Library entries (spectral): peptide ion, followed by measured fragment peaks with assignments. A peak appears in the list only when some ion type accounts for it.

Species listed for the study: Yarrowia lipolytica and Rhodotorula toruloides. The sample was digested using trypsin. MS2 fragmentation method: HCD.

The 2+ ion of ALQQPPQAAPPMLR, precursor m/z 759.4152
157.132 6 = a2 | 185.128 5 = b2 | 200.102 6 = internal-QA | 257.124 16 = internal-QQ
313.186 13 = b3 | 323.173 6 = internal-QPP | 441.239 8 = b4 | 539.297 83 = y10 2+
613.347 28 = y5 | 684.388 12 = y6 | 755.420 9 = y7 | 905.487 6 = b9
980.520 18 = y9 | 1077.585 100 = y10 | 1205.648 8 = y11
Estimated confidence: high, 99%

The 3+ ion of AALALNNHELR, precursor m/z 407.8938
110.070 16 = immonium H | 115.085 38 = a2 | 143.080 18 = b2 | 157.132 60 = internal-AL-CO
175.118 17 = y1 | 185.127 29 = internal-AL | 256.165 9 = b3 | 277.654 5 = y4 2+
288.202 23 = y2 | 334.677 7 = y5 2+ | 383.186 10 = y6-NH3 2+ | 391.697 29 = y6 2+
417.244 12 = y3 | 439.726 11 = y7-NH3 2+ | 448.240 58 = y7 2+ | 475.244 15 = y8-NH3 2+
483.758 100 = y8 2+ | 531.788 9 = y9-NH3 2+ | 540.300 40 = y9 2+ | 554.304 21 = y4
575.818 9 = y10 2+ | 668.345 26 = y5 | 765.362 10 = y6-NH3 | 782.389 55 = y6
878.449 7 = y7-NH3 | 895.475 26 = y7 | 949.485 5 = y8-NH3 | 966.507 12 = y8
Estimated confidence: high, 99%

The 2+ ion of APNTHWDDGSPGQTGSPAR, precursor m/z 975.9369
141.101 5 = a2 | 175.118 10 = y1 | 239.115 5 = internal-TH | 343.208 13 = y3
366.176 6 = b4-H2O | 384.188 14 = b4 | 487.259 9 = y5 | 493.251 18 = a5
503.231 12 = b5-H2O | 521.246 34 = b5 | 588.308 12 = y6 | 679.332 10 = a6
707.324 23 = b6 | 784.347 41 = y15 2+ | 822.352 18 = b7 | 834.871 20 = y16 2+
870.442 68 = y9 | 882.889 7 = y17-H2O 2+ | 891.891 25 = y17 2+ | 919.364 5 = b8-H2O
937.382 33 = b8 | 940.419 43 = y18 2+ | 957.479 12 = y10 | 966.931 100 = p-H2O 2+
1014.500 63 = y11 | 1063.423 13 = b10-H2O | 1081.433 37 = b10 | 1129.522 39 = y12
1244.548 70 = y13 | 1430.628 89 = y14 | 1567.686 30 = y15 | 1668.741 8 = y16
1782.773 8 = y17
Estimated confidence: high, 99%

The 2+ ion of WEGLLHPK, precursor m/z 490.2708
110.070 22 = immonium H | 129.101 11 = y1-H2O | 130.085 8 = y1-NH3 | 147.112 16 = y1
159.091 54 = immonium W | 244.165 37 = y2 | 288.134 17 = a2 | 316.129 22 = b2
381.224 10 = y3 | 421.255 23 = internal-GLLH | 481.758 100 = p-NH3 2+ | 494.308 8 = y4
664.414 93 = y6 | 775.447 10 = y7-H2O | 793.456 43 = y7
Estimated confidence: high, 99%

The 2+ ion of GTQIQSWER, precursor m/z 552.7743
131.081 8 = a2 | 141.066 20 = b2-H2O | 158.092 3 = y1-NH3 | 159.076 8 = b2
175.119 11 = y1 | 212.103 2 = internal-TQ-H2O | 214.155 5 = internal-QI-CO | 230.113 3 = internal-TQ
242.150 3 = internal-QI | 269.124 33 = b3-H2O | 287.135 26 = b3 | 304.162 11 = y2
344.165 3 = y5-H2O 2+ | 370.209 1 = internal-QIQ | 372.224 5 = a4 | 382.209 3 = b4-H2O
400.219 9 = b4 | 464.736 35 = y7-H2O 2+ | 473.741 7 = y7 2+ | 490.242 15 = y3
510.268 2 = b5-H2O | 511.253 1 = b5-NH3 | 528.279 2 = b5 | 543.771 22 = p-H2O 2+
559.263 2 = y4-H2O | 577.273 59 = y4 | 687.321 8 = y5-H2O | 688.305 12 = y5-NH3
705.331 100 = y5 | 783.378 2 = b7-H2O | 800.401 1 = y6-H2O | 801.390 1 = b7
818.415 78 = y6 | 912.421 2 = b8-H2O | 928.460 1 = y7-H2O | 929.447 12 = y7-NH3
946.472 26 = y7
Estimated confidence: high, 99%

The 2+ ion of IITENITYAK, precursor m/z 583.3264
129.102 1 = y1-H2O | 147.112 2 = y1 | 199.180 53 = a2 | 203.102 2 = internal-TE-CO
215.139 2 = internal-IT | 218.150 2 = y2 | 227.175 17 = b2 | 231.097 2 = internal-TE
328.224 2 = b3 | 345.141 2 = internal-TEN | 381.213 5 = y3 | 458.225 2 = internal-ITEN
461.238 1 = y8-H2O 2+ | 470.243 2 = y8 2+ | 482.261 7 = y4 | 517.780 4 = y9-H2O 2+
526.786 1 = y9 2+ | 574.321 9 = p-H2O 2+ | 595.346 2 = y5 | 709.387 10 = y6
838.429 11 = y7 | 921.467 2 = y8-H2O | 922.453 1 = y8-NH3 | 939.476 100 = y8
1034.547 2 = y9-H2O | 1052.559 12 = y9
Estimated confidence: high, 99%